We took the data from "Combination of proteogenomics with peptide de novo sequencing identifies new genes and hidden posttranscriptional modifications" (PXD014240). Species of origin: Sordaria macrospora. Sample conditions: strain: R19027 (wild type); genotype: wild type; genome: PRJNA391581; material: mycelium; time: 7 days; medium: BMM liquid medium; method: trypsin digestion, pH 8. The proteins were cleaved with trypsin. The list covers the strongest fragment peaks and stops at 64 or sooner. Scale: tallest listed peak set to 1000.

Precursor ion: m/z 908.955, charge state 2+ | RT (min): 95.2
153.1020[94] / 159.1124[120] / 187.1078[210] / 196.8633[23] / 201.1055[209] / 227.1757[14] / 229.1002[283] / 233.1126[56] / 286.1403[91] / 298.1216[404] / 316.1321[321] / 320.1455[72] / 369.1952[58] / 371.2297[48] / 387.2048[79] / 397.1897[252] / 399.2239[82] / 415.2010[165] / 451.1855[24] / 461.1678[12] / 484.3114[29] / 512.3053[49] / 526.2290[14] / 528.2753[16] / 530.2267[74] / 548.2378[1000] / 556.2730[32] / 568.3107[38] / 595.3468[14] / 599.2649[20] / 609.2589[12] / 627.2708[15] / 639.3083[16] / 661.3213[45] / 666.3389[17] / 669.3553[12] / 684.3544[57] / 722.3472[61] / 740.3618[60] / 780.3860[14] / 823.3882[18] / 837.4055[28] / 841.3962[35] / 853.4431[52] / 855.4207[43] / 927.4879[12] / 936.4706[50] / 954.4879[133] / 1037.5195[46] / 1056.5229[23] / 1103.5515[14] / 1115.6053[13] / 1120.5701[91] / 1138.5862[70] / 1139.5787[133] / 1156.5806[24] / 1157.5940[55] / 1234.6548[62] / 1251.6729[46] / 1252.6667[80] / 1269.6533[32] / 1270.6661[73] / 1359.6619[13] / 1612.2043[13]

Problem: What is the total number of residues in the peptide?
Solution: The peptide is 19 residues long.

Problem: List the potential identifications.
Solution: LGDILGDGGGVTTIPMSVD (0.99)

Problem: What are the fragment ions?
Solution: [(153.1020, "b2-H2O"), (233.1126, "y2"), (286.1403, "b3"), (298.1216, "internal-PMS-H2O"), (316.1321, "internal-PMS"), (320.1455, "y3"), (371.2297, "a4"), (399.2239, "b4"), (415.2010, "internal-PMSV"), (451.1855, "y4"), (484.3114, "a5"), (512.3053, "b5"), (530.2267, "y5-H2O"), (548.2378, "y5"), (661.3213, "y6"), (666.3389, "b7-H2O"), (684.3544, "b7"), (780.3860, "b9-H2O"), (837.4055, "b10-H2O"), (855.4207, "b10"), (936.4706, "b11-H2O"), (954.4879, "b11"), (1037.5195, "b12-H2O"), (1156.5806, "b13")]